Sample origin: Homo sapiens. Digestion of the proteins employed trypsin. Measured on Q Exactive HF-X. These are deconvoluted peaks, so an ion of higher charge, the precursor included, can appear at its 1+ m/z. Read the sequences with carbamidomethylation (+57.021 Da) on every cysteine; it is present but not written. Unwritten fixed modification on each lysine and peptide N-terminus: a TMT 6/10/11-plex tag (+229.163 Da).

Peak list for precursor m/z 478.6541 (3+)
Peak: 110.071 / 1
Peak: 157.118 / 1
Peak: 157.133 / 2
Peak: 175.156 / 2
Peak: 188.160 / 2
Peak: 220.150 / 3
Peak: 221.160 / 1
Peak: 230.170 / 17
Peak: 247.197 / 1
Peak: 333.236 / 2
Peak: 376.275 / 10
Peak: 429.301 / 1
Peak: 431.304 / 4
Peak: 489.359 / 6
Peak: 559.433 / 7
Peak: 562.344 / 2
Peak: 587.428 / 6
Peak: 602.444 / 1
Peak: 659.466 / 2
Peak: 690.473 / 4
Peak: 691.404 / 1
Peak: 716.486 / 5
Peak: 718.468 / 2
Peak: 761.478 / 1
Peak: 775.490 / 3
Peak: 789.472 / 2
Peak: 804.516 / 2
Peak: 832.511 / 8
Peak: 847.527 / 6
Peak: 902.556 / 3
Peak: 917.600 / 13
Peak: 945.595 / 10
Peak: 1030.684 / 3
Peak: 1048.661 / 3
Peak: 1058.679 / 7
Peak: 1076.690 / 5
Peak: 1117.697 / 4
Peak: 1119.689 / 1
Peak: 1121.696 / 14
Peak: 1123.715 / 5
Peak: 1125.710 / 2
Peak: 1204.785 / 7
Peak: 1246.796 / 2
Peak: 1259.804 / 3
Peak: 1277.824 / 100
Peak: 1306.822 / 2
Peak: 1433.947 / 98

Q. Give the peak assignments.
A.
ion	m/z
cleaved tag	230.170
y1	376.275
y2	489.359
a1	559.433
b1	587.428
y3	602.444
y4	659.466
a2	690.473
y5	716.486
b2	718.468
b3	775.490
a4	804.516
b4	832.511
y6	847.527
a5	917.600
b5	945.595
a6	1030.684
b6	1058.679
parent	1433.947

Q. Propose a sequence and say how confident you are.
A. KMGGLLK
Certainty: confident, 99%

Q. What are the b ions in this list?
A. b1, b2, b3, b4, b5 and b6.

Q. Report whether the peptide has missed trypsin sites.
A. After K1; 1 in total.

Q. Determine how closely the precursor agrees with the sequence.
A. The mass error is -0.2 ppm, as the calculated m/z is 478.6542.

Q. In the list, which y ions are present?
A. y1, y2, y3, y4, y5 and y6.